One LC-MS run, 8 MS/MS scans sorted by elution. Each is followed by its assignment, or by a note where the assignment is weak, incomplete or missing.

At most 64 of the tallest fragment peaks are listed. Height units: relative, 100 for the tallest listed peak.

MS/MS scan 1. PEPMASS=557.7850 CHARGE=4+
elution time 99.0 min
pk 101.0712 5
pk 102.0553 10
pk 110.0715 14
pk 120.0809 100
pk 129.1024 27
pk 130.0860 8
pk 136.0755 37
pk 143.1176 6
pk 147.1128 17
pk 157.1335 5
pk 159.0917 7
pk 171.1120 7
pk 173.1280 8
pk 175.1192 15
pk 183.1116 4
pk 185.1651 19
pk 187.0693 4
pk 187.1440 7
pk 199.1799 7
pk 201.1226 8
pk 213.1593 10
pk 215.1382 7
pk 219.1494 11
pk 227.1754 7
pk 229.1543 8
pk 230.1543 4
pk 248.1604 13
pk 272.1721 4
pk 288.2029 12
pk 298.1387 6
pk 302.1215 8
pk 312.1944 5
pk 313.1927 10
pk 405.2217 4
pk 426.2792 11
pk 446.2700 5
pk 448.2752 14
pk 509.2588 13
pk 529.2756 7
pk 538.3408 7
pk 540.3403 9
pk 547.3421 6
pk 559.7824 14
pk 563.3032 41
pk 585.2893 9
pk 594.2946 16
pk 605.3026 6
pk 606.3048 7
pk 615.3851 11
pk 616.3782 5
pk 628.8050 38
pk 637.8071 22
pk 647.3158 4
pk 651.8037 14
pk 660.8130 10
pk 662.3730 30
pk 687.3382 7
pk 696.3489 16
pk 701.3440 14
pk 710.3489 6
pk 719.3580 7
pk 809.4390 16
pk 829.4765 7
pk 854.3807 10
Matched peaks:
147.1128  y1 +K
248.1604  y2 +T
448.2752  y4 +SL
563.3032  y5 +D
662.3730  y6 +V
809.4390  y7 +F
405.2217  y7++
606.3048  y11++
213.1593  b2 +LV
509.2588  b9++
559.7824  b10++ +T
660.8130  b12++ +S[Formyl]S
710.3489  b13++ +V
129.1024  y1-H2O
130.0860  y1-NH3
651.8037  b12-H2O++
701.3440  b13-H2O++
185.1651  a2
173.1280  internal SL-CO
183.1116  internal SL-H2O
187.1440  internal LT-CO
201.1226  internal SL
215.1382  internal LT
102.0553  immonium E
110.0715  immonium H
120.0809  immonium F
Leading candidate: LVSNHSLHETS[Formyl]SVFVDSLTK, 0.40 / LVSNHSLHETSS[Formyl]VFVDSLTK, 0.40
These differ only in where the modification sits.

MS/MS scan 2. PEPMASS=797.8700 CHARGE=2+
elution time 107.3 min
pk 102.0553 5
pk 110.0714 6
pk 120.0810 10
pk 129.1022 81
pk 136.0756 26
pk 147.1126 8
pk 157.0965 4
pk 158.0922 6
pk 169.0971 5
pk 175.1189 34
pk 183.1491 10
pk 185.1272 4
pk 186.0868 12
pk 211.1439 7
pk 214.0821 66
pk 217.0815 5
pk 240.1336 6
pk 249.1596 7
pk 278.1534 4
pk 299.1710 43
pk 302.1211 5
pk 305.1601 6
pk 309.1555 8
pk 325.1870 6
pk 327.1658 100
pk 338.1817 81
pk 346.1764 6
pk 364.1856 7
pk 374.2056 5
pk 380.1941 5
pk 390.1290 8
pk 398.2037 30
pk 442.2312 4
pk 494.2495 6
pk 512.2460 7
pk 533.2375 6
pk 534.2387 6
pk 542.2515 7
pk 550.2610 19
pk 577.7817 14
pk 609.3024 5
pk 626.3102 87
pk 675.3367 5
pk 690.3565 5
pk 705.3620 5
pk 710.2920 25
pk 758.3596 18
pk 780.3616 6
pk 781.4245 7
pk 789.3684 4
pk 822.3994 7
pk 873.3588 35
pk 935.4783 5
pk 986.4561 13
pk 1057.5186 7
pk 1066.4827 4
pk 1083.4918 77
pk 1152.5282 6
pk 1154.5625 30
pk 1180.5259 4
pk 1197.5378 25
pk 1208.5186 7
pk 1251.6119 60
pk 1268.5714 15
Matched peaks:
175.1189  y1 +R
338.1817  y2 +Y
550.2610  y4 +PD
710.2920  y5 +C[Carbamidomethyl]
873.3588  y6 +Y
1083.4918  y8 +PL
542.2515  y8++
1197.5378  y9 +N
1268.5714  y10 +A
214.0821  b2 +[Formyl]-NA
327.1658  b3 +L
398.2037  b4 +A
512.2460  b5 +N
609.3024  b6 +P
158.0922  y1-NH3
533.2375  y4-NH3
309.1555  b3-H2O
380.1941  b4-H2O
705.3620  b7-NH3
186.0868  a2
299.1710  a3
183.1491  internal PL-CO
185.1272  internal AL
211.1439  internal PL
325.1870  internal NPL
374.2056  internal PLY
534.2387  internal PLYC[Carbamidomethyl]
136.0756  immonium Y
Leading candidate: [Formyl]-NALANPLYC[Carbamidomethyl]PDYR, 0.80

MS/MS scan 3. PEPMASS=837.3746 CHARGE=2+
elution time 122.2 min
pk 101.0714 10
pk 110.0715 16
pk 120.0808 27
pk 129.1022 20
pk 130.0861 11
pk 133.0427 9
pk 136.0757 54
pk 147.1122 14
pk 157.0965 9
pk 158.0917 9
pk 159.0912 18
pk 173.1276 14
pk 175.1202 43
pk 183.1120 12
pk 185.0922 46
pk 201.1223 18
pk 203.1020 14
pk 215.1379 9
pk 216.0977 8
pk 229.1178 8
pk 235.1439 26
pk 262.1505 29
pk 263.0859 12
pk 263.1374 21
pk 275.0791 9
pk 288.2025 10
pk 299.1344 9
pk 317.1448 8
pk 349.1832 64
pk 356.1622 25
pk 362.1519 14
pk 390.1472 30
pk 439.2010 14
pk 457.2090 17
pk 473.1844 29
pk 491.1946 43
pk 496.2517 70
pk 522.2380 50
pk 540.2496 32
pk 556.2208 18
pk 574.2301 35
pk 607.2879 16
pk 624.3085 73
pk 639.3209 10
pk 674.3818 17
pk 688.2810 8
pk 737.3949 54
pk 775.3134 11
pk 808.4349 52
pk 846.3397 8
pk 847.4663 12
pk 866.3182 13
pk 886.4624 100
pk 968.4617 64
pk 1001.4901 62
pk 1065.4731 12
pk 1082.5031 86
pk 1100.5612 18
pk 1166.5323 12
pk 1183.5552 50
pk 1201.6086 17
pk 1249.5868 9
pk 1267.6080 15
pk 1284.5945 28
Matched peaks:
175.1202  y1 +R
262.1505  y2 +S
349.1832  y3 +S
496.2517  y4 +F
624.3085  y5 +Q
737.3949  y6 +L
808.4349  y7 +A
968.4617  y8 +C[Carbamidomethyl]
1082.5031  y9 +N
1183.5552  y10 +T
1284.5945  y11 +T
390.1472  b3 +C[Pyro-carbamidomethyl]FV
491.1946  b4 +T
866.3182  b7 +TNC[Carbamidomethyl]
158.0917  y1-NH3
607.2879  y5-NH3
1065.4731  y9-NH3
1166.5323  y10-NH3
473.1844  b4-H2O
574.2301  b5-H2O
688.2810  b6-H2O
263.0859  a2
362.1519  a3
173.1276  internal VT-CO
183.1120  internal VT-H2O
185.0922  internal TT-H2O
201.1223  internal VT
203.1020  internal TT
216.0977  internal TN
275.0791  internal NC[Carbamidomethyl]
299.1344  internal TTN-H2O
317.1448  internal TTN
101.0714  immonium Q
120.0808  immonium F
133.0427  immonium C(cam)
Leading candidate: C[Pyro-carbamidomethyl]FVTTNC[Carbamidomethyl]ALQFSSR, 0.70

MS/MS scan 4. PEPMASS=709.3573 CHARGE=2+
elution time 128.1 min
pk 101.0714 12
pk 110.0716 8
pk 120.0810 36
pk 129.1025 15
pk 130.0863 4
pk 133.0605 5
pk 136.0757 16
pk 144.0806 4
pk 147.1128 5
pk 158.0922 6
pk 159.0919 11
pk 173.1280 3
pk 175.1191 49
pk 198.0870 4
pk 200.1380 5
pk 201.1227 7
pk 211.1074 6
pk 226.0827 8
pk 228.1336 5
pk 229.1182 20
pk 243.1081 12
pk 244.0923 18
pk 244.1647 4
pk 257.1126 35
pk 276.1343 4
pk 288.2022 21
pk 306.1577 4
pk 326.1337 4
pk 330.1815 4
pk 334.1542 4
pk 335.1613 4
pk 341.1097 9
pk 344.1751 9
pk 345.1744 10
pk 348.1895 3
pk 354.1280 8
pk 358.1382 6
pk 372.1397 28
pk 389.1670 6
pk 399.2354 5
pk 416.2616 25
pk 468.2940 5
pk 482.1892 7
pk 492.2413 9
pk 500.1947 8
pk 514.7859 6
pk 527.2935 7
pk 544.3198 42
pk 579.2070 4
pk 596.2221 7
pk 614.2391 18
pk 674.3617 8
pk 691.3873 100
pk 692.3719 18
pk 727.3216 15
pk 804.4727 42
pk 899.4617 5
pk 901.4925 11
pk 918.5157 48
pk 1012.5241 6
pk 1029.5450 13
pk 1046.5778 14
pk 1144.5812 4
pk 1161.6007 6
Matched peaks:
175.1191  y1 +R
288.2022  y2 +L
416.2616  y3 +Q
544.3198  y4 +Q
691.3873  y5 +F
804.4727  y6 +L
918.5157  y7 +N
1046.5778  y8 +Q
1161.6007  y9 +D
257.1126  b2 +[Formyl]-DL
372.1397  b3 +D
500.1947  b4 +Q
614.2391  b5 +N
727.3216  b6 +L
158.0922  y1-NH3
399.2354  y3-NH3
527.2935  y4-NH3
674.3617  y5-NH3
901.4925  y7-NH3
1029.5450  y8-NH3
1144.5812  y9-NH3
354.1280  b3-H2O
482.1892  b4-H2O
229.1182  a2
200.1380  internal NL-CO
228.1336  internal NL
243.1081  internal QN
244.0923  internal DQ
276.1343  internal FQ
358.1382  internal DQN
101.0714  immonium Q
120.0810  immonium F
Leading candidate: [Formyl]-DLDQNLFQQLR, 0.85

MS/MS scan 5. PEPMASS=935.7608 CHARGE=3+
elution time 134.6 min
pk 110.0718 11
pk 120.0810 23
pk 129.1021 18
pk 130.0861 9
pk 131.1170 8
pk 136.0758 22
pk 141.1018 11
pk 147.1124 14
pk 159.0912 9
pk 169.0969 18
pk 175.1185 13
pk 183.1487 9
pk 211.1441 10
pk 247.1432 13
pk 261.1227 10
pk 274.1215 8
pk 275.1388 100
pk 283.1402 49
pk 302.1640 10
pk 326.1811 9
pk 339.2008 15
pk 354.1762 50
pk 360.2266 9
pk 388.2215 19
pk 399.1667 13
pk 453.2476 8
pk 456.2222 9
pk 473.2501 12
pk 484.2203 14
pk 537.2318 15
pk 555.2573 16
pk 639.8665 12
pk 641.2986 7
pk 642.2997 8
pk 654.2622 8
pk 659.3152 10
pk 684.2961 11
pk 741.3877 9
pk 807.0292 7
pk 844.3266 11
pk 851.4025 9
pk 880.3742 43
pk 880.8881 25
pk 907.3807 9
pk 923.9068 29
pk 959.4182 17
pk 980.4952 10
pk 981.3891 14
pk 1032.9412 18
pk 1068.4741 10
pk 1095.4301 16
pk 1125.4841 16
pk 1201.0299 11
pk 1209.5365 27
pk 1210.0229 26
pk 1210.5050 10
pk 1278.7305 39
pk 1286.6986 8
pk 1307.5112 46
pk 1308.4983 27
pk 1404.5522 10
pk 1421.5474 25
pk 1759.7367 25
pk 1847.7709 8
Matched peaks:
147.1124  y1 +K
537.2318  y4 +C[Carbamidomethyl]TE
684.2961  y5 +F
844.3266  y6 +C[Carbamidomethyl]
981.3891  y7 +H
1095.4301  y8 +N
1307.5112  y10 +PD
654.2622  y10++
1421.5474  y11 +N
1759.7367  y14 +PLQ
880.3742  y14++
923.9068  y15++ +S
959.4182  y16++ +A
1032.9412  y17++ +F
1068.4741  y18++ +A
1125.4841  y19++ +N
1209.5365  y21++ +PA
275.1388  b2 +[Formyl]-FV
388.2215  b3 +L
741.3877  b7
129.1021  y1-H2O
130.0861  y1-NH3
1404.5522  y11-NH3
1201.0299  y21-NH3++
247.1432  a2
360.2266  a3
141.1018  internal PA-CO
169.0969  internal PA
183.1487  internal LP-CO
211.1441  internal LP
283.1402  internal PAN
339.2008  internal PLQ
354.1762  internal PANA
453.2476  internal PLQN
110.0718  immonium H
120.0810  immonium F
Leading candidate: [Formyl]-FVLPANAFASPLQNPDNHC[Carbamidomethyl]FC[Carbamidomethyl]TEK, 0.80

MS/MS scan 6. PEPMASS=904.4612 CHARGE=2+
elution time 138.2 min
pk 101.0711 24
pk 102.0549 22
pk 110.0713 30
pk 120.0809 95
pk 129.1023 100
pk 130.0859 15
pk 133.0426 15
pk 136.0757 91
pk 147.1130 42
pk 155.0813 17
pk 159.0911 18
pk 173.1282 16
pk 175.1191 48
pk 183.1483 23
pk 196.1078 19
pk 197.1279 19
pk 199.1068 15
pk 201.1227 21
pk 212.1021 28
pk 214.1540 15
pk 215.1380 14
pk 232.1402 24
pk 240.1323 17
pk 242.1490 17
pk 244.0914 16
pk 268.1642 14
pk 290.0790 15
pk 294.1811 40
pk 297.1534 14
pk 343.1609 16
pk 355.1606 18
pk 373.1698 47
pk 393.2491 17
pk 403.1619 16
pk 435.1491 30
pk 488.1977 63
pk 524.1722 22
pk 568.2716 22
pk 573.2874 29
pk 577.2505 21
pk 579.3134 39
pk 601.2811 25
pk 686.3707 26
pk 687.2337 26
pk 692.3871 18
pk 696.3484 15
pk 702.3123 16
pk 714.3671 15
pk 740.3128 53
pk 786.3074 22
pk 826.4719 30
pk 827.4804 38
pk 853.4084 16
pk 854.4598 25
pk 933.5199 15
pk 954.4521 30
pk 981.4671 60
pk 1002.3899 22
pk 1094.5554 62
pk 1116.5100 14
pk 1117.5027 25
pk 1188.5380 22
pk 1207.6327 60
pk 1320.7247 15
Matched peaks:
147.1130  y1 +K
294.1811  y2 +F
393.2491  y3 +V
579.3134  y5 +GE
692.3871  y6 +I
981.4671  y8 +C[Carbamidomethyl]E
1094.5554  y9 +I
1207.6327  y10 +I
1320.7247  y11 +I
373.1698  b3 +[Formyl]-TKD
488.1977  b4 +D
601.2811  b5 +I
714.3671  b6 +I
1116.5100  b9 +IC[Carbamidomethyl]E
129.1023  y1-H2O
130.0859  y1-NH3
240.1323  b2-H2O
355.1606  b3-H2O
696.3484  b6-H2O
102.0549  a1
573.2874  a5
686.3707  a6
403.1619  internal IC[Carbamidomethyl]E
120.0809  immonium F
133.0426  immonium C(cam)
Leading candidate: [Formyl]-TKDDIIIC[Carbamidomethyl]EIGEVFK, 0.85

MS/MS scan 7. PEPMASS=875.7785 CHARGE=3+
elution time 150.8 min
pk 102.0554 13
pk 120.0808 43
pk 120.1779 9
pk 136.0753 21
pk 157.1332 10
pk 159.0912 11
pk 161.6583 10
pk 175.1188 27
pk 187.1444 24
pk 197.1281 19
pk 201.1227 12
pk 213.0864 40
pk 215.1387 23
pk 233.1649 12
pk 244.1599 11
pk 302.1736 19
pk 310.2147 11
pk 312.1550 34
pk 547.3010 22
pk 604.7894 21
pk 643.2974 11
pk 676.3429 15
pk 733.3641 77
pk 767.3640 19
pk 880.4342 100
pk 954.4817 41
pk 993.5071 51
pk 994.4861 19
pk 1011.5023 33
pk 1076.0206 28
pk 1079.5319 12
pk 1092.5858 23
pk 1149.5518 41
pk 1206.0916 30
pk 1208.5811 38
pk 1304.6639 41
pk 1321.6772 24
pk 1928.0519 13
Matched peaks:
175.1188  y1 +R
547.3010  y5
676.3429  y6 +E
733.3641  y7 +G
880.4342  y8 +F
993.5071  y9 +L
1092.5858  y10 +V
1304.6639  y12 +PD
954.4817  y17++
1011.5023  y18++ +N
1076.0206  y19++ +E
1149.5518  y20++ +F
1206.0916  y21++ +L
215.1387  b2 +LT
1079.5319  b9
1208.5811  b10 +E
197.1281  b2-H2O
310.2147  b3-H2O
187.1444  a2
213.0864  internal PD
312.1550  internal PDV
102.0554  immonium E
120.0808  immonium F
Leading candidate: LTLFENPLEELPDVLFGEMAGLR and a sodium ion in place of a proton (+21.982 Da), position not fixed by the fragments, 0.90

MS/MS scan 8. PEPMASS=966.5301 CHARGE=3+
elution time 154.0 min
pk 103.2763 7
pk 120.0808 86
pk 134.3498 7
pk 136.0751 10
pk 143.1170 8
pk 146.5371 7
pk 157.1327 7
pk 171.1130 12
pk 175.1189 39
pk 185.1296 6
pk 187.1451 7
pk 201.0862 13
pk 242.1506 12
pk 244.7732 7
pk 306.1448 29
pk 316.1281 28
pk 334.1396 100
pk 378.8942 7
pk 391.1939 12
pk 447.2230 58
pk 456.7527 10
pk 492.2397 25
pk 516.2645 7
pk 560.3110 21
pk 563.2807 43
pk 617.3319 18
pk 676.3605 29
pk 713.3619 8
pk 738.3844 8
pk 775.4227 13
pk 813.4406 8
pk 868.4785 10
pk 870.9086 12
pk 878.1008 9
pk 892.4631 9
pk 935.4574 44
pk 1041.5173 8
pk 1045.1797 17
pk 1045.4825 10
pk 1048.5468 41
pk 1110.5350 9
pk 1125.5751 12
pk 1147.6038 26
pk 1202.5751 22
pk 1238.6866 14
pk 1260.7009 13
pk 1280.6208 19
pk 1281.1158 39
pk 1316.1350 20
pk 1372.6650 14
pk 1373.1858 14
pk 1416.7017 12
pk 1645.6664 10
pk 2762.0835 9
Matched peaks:
175.1189  y1 +R
391.1939  y3 +TD
492.2397  y4 +T
563.2807  y5 +A
676.3605  y6 +L
775.4227  y7 +V
935.4574  y8 +C[Carbamidomethyl]
1048.5468  y9 +L
1147.6038  y10 +V
1260.7009  y11 +L
713.3619  b8
1125.5751  b12
1238.6866  b13 +I
516.2645  y9-NH3++
Leading candidate: GVNSGQGLGIEIIGTLQLVLC[Carbamidomethyl]VLATTDR, 0.90

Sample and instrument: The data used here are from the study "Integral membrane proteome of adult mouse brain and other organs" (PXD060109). Sample origin: Mus musculus. Proteolysis: trypsin.